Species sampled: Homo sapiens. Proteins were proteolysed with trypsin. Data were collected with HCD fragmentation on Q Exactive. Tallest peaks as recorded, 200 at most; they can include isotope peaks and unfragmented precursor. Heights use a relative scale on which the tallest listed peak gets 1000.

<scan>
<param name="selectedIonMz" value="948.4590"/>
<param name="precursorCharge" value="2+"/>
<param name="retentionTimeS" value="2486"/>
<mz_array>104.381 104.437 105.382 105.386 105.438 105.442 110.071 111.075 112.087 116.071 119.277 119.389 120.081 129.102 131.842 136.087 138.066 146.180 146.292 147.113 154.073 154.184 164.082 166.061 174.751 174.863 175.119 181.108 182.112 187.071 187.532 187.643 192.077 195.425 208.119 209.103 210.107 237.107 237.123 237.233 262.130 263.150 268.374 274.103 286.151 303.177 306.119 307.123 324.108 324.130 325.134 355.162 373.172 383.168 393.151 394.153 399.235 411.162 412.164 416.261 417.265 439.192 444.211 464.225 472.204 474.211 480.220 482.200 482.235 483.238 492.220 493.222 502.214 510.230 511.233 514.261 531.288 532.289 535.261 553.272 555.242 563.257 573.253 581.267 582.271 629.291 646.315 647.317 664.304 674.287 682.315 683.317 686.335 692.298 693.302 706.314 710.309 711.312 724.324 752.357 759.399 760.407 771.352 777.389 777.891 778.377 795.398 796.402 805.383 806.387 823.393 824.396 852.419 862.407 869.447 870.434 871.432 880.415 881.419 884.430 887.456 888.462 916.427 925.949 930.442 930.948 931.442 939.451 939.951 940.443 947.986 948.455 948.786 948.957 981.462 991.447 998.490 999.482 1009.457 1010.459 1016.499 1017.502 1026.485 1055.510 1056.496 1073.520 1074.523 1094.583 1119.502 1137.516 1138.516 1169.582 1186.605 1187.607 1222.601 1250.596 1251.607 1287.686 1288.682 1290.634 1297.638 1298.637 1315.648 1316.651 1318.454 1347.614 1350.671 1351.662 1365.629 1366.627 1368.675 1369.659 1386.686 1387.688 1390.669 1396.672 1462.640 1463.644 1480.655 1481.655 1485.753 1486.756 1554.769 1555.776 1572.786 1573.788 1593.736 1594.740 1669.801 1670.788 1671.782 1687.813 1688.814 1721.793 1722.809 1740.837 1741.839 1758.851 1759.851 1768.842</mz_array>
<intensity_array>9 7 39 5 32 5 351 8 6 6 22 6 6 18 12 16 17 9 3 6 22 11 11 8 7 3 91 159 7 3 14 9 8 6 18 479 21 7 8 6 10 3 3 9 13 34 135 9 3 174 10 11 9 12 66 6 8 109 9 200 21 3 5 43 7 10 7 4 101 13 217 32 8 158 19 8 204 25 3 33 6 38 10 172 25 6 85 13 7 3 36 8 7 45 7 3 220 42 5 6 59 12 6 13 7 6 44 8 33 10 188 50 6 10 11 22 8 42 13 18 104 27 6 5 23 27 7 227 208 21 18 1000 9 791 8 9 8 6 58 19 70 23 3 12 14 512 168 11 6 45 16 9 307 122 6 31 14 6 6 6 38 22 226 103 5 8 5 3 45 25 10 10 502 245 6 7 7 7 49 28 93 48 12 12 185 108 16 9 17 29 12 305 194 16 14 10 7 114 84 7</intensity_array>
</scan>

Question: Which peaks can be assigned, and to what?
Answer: 175.119 -> y1 +R | 303.177 -> y2 +Q | 416.261 -> y3 +L | 531.288 -> y4 +N[+0.9840] | 646.315 -> y5 +D | 759.399 -> y6 +I | 887.456 -> y7 +Q | 1016.499 -> y8 +E | 1073.520 -> y9 +G | 1186.605 -> y10 +L | 1315.648 -> y11 +E | 1386.686 -> y12 +A | 1485.753 -> y13 +V | 1572.786 -> y14 +S | 1687.813 -> y15 +D | 1758.851 -> y16 +A | 209.103 -> b2 +HA | 324.130 -> b3 +D | 411.162 -> b4 +S | 510.230 -> b5 +V | 581.267 -> b6 +A | 710.309 -> b7 +E | 823.393 -> b8 +L | 880.415 -> b9 +G | 1009.457 -> b10 +E | 1137.516 -> b11 +Q | 1250.596 -> b12 +I | 1365.629 -> b13 +D | 1480.655 -> b14 +N[+0.9840] | 1593.736 -> b15 +L | 1721.793 -> b16 +Q | 286.151 -> y2-17 | 399.235 -> y3-17 | 514.261 -> y4-17 | 629.291 -> y5-17 | 869.447 -> y7-18 | 870.434 -> y7-17 | 998.490 -> y8-18 | 1055.510 -> y9-18 | 1056.496 -> y9-17 | 1169.582 -> y10-17 | 1297.638 -> y11-18 | 1368.675 -> y12-18 | 1369.659 -> y12-17 | 1554.769 -> y14-18 | 778.377 -> y14-17^2+ | 1669.801 -> y15-18 | 1670.788 -> y15-17 | 1740.837 -> y16-18 | 306.119 -> b3-18 | 393.151 -> b4-18 | 492.220 -> b5-18 | 563.257 -> b6-18 | 692.298 -> b7-18 | 805.383 -> b8-18 | 862.407 -> b9-18 | 991.447 -> b10-18 | 1119.502 -> b11-18 | 1347.614 -> b13-18 | 1462.640 -> b14-18 | 181.108 -> a2 | 383.168 -> a4 | 482.235 -> a5 | 553.272 -> a6 | 682.315 -> a7 | 795.398 -> a8 | 852.419 -> a9 | 981.462 -> a10 | 1222.601 -> a12 | 939.451 -> precursor-18^2+ | 948.455 -> precursor^2+ | 187.071 -> internal AD | 274.103 -> internal ADS | 373.172 -> internal ADSV | 472.204 -> internal QIDN[+0.9840] | 110.071 -> imm. H | 112.087 -> imm. R-17 | 111.075 -> imm. H iso1 | 182.112 -> a2 iso1 | 210.107 -> b2 iso1 | 307.123 -> b3-18 iso1 | 325.134 -> b3 iso1 | 394.153 -> b4-18 iso1 | 412.164 -> b4 iso1 | 417.265 -> y3 iso1 | 483.238 -> a5 iso1 | 493.222 -> b5-18 iso1 | 511.233 -> b5 iso1 | 532.289 -> y4 iso1 | 582.271 -> b6 iso1 | 647.317 -> y5 iso1 | 683.317 -> a7 iso1 | 693.302 -> b7-18 iso1 | 711.312 -> b7 iso1 | 760.407 -> y6 iso1 | 796.402 -> a8 iso1 | 806.387 -> b8-18 iso1 | 824.396 -> b8 iso1 | 871.432 -> y7-17 iso1 | 881.419 -> b9 iso1 | 888.462 -> y7 iso1 | 939.951 -> precursor-18^2+ iso1 | 948.957 -> precursor^2+ iso1 | 1010.459 -> b10 iso1 | 1017.502 -> y8 iso1 | 1074.523 -> y9 iso1 | 1138.516 -> b11 iso1 | 1187.607 -> y10 iso1 | 1251.607 -> b12 iso1 | 1298.637 -> y11-18 iso1 | 1316.651 -> y11 iso1 | 1366.627 -> b13 iso1 | 1387.688 -> y12 iso1 | 1463.644 -> b14-18 iso1 | 1481.655 -> b14 iso1 | 1486.756 -> y13 iso1 | 1555.776 -> y14-18 iso1 | 1573.788 -> y14 iso1 | 1594.740 -> b15 iso1 | 1671.782 -> y15-17 iso1 | 1688.814 -> y15 iso1 | 1722.809 -> b16 iso1 | 1741.839 -> y16-18 iso1 | 1759.851 -> y16 iso1

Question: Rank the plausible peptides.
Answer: HADSVAELGEQIDN[+0.9840]LQR
Assignment confidence: confident, 99%

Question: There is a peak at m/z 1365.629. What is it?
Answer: m/z 1365.629 corresponds to b13, i.e. the first 13 residues (HADSVAELGEQID), charge 1+.

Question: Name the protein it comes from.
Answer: Myosin-2 (MYH2, Q9UKX2), residues 1202 to 1218 (not unique: other genes encoding it, 4).

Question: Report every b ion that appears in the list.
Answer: b2, b3, b4, b5, b6, b7, b8, b9, b10, b11, b12, b13, b14, b15 and b16.

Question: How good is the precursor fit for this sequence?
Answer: From the calculated m/z, 948.4583, an error of +0.7 ppm follows.